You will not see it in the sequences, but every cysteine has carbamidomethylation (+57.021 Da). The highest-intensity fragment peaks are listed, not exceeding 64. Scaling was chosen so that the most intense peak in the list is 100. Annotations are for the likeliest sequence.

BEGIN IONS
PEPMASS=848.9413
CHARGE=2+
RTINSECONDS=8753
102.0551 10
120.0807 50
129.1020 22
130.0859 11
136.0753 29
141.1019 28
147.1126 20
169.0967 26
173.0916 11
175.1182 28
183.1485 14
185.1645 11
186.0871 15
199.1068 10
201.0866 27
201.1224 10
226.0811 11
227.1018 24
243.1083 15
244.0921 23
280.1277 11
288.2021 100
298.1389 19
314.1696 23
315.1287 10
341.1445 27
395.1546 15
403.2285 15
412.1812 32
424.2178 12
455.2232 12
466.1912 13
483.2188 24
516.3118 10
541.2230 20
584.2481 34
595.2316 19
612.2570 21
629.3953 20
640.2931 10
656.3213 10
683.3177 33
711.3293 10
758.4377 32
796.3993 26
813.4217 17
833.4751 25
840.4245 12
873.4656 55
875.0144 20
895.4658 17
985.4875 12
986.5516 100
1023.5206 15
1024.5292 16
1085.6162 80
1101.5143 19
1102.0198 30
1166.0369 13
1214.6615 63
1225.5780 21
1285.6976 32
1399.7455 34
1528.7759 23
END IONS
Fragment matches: 175.1182 y1, 288.2021 y2, 403.2285 y3, 516.3118 y4, 629.3953 y5, 758.4377 y6, 873.4656 y7, 986.5516 y8, 1085.6162 y9, 1214.6615 y10, 1285.6976 y11, 1399.7455 y12, 1528.7759 y13, 813.4217 y14++, 169.0967 b2, 298.1389 b3, 412.1812 b4, 483.2188 b5, 612.2570 b6, 711.3293 b7, 280.1277 b3-H2O, 395.1546 b4-NH3, 466.1912 b5-NH3, 595.2316 b6-NH3, 141.1019 a2, 455.2232 a5, 840.4245 precursor-NH3++, 173.0916 internal-AE-CO, 186.0871 internal-NA, 199.1068 internal-PE-CO, 201.0866 internal-AE, 226.0811 internal-EN-H2O, 227.1018 internal-PE, 244.0921 internal-EN, 315.1287 internal-ENA, 341.1445 internal-PEN, 541.2230 internal-PENAE, 640.2931 internal-PENAEV, 102.0551 E immonium
Leading candidate: APENAEVIDELLDLR (99%)
Calculated monoisotopic mass: 1695.8679 Da
Precursor mass error: +0.1 ppm
Neutral mass: 1695.868 Da
Order not shown by the fragments: none

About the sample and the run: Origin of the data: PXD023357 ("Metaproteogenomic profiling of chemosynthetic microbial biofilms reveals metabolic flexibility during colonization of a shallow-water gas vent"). The sample: organism: microbial mat metagenome (Epsilon- and Gammaproteobacteria); material: filamentous microbial biofilm; setting: shallow-water marine gas vent, about 3 m depth; extract: total protein, Laemmli buffer and urea, in-gel trypsin digest; method: label-free nanoLC-MS/MS, C18, Q Exactive HF, data-dependent acquisition. Proteins were digested with trypsin.